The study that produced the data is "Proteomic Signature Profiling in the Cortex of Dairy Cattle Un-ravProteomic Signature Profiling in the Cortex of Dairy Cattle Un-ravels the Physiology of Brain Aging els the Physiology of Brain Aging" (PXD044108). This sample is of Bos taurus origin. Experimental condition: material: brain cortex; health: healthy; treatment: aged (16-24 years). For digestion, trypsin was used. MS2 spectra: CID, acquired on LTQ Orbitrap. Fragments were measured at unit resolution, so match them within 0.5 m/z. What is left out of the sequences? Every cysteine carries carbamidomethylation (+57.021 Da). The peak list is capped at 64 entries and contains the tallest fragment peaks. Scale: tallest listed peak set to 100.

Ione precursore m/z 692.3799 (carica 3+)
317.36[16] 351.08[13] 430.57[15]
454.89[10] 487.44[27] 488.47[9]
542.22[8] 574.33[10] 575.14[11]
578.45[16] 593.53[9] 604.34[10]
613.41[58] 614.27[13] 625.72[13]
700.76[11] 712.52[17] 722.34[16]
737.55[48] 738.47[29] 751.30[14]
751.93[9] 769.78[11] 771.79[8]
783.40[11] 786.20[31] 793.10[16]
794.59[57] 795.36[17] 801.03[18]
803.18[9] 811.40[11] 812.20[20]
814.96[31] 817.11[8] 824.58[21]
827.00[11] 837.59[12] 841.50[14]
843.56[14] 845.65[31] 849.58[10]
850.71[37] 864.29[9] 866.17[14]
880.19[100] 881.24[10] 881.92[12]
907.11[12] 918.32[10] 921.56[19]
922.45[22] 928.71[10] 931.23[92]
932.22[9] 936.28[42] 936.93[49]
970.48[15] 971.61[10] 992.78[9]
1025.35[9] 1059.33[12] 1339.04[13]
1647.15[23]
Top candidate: TLVEPACGAALAAIYSGLLGK
ID confidence: secure, 99%
PTMs: only the fixed ones; Elemental formula: C93H155N23O28S; Calculated monoisotopic mass: 2074.1133 Da; Precursor error: +2.2 ppm; Share of listed intensity explained: 46%; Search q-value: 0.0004; From protein: L-serine deaminase (SDSL, A5PKH5); Species: Bos taurus
Peak annotations: {"317.36": "y3+", "487.44": "y5+", "574.33": "y6+", "737.55": "y7+", "850.71": "y8+", "921.56": "y9+", "992.78": "y10+", "817.11": "y17++", "881.92": "y18++", "931.23": "y19++", "970.48": "b10+", "613.41": "b13++", "880.19": "b18++", "936.93": "b19++", "593.53": "b6-H2O+", "786.20": "b16-H2O++", "488.47": "y5+ 13C", "738.47": "y7+ 13C", "971.61": "b10+ 13C"}